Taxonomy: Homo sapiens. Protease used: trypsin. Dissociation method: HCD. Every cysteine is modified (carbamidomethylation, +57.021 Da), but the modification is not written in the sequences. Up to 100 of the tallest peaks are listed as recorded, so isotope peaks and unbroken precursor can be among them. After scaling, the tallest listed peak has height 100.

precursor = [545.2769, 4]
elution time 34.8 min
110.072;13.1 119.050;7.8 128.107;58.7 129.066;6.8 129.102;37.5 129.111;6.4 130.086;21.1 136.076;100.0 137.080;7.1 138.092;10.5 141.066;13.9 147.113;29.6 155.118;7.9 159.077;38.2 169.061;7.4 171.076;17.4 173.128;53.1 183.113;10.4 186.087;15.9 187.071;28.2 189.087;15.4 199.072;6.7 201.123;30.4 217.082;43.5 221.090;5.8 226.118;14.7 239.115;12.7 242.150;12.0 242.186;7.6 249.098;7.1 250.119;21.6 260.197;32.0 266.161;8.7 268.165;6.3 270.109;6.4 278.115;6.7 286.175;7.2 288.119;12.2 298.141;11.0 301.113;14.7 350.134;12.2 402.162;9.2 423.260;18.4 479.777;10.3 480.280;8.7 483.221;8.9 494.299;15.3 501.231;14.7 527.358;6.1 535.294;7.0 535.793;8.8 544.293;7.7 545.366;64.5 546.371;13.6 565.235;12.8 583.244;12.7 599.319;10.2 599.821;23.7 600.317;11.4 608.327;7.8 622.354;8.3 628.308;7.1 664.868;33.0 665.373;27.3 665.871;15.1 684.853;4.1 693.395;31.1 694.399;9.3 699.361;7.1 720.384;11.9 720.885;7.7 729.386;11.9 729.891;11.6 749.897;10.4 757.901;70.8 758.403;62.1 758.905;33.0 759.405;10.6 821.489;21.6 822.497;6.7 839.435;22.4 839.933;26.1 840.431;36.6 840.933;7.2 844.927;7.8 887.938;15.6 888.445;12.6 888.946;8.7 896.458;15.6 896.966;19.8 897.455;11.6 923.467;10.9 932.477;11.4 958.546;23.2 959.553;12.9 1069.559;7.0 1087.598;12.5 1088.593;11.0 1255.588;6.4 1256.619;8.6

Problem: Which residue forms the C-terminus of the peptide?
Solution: Lysine (K).

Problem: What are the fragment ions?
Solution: 147.113 y1 +K; 260.197 y2 +L; 423.260 y3 +Y; 494.299 y4 +A; 622.354 y5 +Q; 693.395 y6 +A; 821.489 y7 +K; 958.546 y8 +H; 479.777 y8++; 1087.598 y9 +E; 608.327 y10++ +Q; 664.868 y11++ +L; 729.386 y12++ +E; 757.901 y13++ +G; 839.435 y14++ +Y; 896.458 y15++ +N; 201.123 b2 +VT; 501.231 b5 +DAN; 129.102 y1-H2O; 130.086 y1-NH3; 242.186 y2-H2O; 535.294 y9-H2O++; 599.319 y10-H2O++; 599.821 y10-NH3++; 720.384 y12-H2O++; 887.938 y15-NH3++; 923.467 y16-NH3++; 183.113 b2-H2O; 298.141 b3-H2O; 483.221 b5-H2O; 173.128 a2; 159.077 DA-CO internal; 186.087 AN internal; 187.071 DA internal; 189.087 TD-CO internal; 199.072 TD-H2O internal; 217.082 TD internal; 221.090 YG internal; 242.150 LQ internal; 250.119 NY-CO internal; 266.161 HK internal; 270.109 TDA-H2O internal; 278.115 NY internal; 288.119 TDA internal; 301.113 DAN internal; 350.134 YGE internal; 402.162 TDAN internal; 110.072 imm(H); 136.076 imm(Y); 137.080 imm(Y) 13C; 480.280 y8++ 13C; 535.793 y9-H2O++ 13C; 600.317 y10-NH3++ 13C; 665.373 y11++ 13C; 665.871 y11++ 13C2; 694.399 y6 13C; 720.885 y12-H2O++ 13C; 729.891 y12++ 13C; 758.403 y13++ 13C; 758.905 y13++ 13C2; 759.405 y13++ 13C3; 822.497 y7 13C; 839.933 y14++ 13C; 840.431 y14++ 13C2; 840.933 y14++ 13C3; 888.445 y15-NH3++ 13C; 888.946 y15-NH3++ 13C2; 896.966 y15++ 13C; 959.553 y8 13C; 1088.593 y9 13C

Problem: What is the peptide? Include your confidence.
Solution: VTDANYGELQEHKAQAYLK (prob. 99%)

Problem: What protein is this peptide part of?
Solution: V-set and transmembrane domain-containing protein 2A (VSTM2A, Q8TAG5), residues 129 to 147.

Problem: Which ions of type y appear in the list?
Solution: y1, y2, y3, y4, y5, y6, y7, y8, y9, y10, y11, y12, y13, y14 and y15.

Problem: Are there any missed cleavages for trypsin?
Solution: The sequence shows 1: after K13.

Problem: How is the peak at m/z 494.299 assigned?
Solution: mz=494.299; ion=y4; description=the last 4 residues (AYLK), charge 1+